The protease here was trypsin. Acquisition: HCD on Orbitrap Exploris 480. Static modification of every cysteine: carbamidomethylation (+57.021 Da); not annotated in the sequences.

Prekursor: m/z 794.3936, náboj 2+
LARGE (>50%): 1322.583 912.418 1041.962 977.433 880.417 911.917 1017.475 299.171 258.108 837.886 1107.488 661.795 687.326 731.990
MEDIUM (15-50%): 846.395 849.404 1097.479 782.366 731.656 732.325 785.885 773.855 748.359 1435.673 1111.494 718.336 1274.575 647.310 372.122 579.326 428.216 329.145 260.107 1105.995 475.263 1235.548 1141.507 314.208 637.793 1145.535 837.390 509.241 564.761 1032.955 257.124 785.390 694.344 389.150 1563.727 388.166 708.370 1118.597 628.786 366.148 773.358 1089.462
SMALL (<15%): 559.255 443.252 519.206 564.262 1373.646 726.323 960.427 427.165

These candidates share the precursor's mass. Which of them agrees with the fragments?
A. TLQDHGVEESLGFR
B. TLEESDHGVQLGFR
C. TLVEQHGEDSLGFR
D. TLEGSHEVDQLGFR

Final answer: C, TLVEQHGEDSLGFR. How many b and y ions match? 5 for A, 2 for B, 12 for C and 2 for D.

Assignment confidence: 99%
Peak assignments: b3 (314.208), b4 (443.252), y4-NH3 (475.263), y9²⁺ (509.241), y10-H2O²⁺ (564.262), y10-NH3²⁺ (564.761), y5 (579.326), y11-H2O²⁺ (628.786), y11²⁺ (637.793), y12²⁺ (687.326), b6 (708.370), b7-NH3 (748.359), parent-H2O²⁺ (785.390), parent-NH3²⁺ (785.885), y8 (880.417), y9 (1017.475), y10 (1145.535), y11 (1274.575), y12 (1373.646)
Probable second peptide in the scan: VAQEMMQQISQEETTGDRDGK [z=3] - b3 (299.171), b4 (428.216), b5 (559.255), y6 (647.310), y8 (849.404), y10 (1107.488), y11 (1235.548), y12 (1322.583), y13 (1435.673), y14 (1563.727)